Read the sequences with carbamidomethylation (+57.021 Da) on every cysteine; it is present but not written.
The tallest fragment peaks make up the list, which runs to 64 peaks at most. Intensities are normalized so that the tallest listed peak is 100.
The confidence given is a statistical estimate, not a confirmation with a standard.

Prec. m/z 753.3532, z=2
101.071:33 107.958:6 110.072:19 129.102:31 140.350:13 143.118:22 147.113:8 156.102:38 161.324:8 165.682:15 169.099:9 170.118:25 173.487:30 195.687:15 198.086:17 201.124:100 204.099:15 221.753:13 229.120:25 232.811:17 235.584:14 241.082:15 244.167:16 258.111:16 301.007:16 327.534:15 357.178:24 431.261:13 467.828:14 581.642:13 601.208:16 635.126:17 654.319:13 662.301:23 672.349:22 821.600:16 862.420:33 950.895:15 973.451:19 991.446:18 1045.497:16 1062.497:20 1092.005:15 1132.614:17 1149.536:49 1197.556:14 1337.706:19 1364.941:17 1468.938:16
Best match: DLQSAEK[+72.0211]EEQEK (prob. 90%)
Molecular formula: C61H100N16O28
Monoisotopic mass: 1504.6893 Da
Intensity explained: 37%
Bond coverage: 7 of 11
Neutral mass: 1504.692 Da
Annotation:
101.071 33 immonium Q
107.958 6 ?
110.072 19 ?
129.102 31 y1-H2O
140.350 13 ?
143.118 22 ?
147.113 8 y1
156.102 38 ?
161.324 8 ?
165.682 15 ?
169.099 9 ?
170.118 25 ?
173.487 30 ?
195.687 15 ?
198.086 17 ?
201.124 100 a2
204.099 15 ?
221.753 13 ?
229.120 25 b2
232.811 17 ?
235.584 14 ?
241.082 15 ?
244.167 16 ?
258.111 16 ?
301.007 16 ?
327.534 15 ?
357.178 24 b3
431.261 13 ?
467.828 14 ?
581.642 13 ?
601.208 16 ?
635.126 17 ?
654.319 13 ?
662.301 23 y5
672.349 22 ?
821.600 16 ?
862.420 33 y6
950.895 15 ?
973.451 19 b8
991.446 18 ?
1045.497 16 ?
1062.497 20 y8
1092.005 15 ?
1132.614 17 ?
1149.536 49 y9
1197.556 14 ?
1337.706 19 ?
1364.941 17 ?
1468.938 16 ?

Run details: Sample source (organism): Mus musculus. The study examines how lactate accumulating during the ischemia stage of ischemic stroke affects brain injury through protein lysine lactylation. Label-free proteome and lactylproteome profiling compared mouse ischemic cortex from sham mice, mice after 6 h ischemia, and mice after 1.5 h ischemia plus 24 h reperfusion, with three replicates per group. Protease used: trypsin. Mass spectrometer: Q Exactive Plus. Fragmentation method: HCD.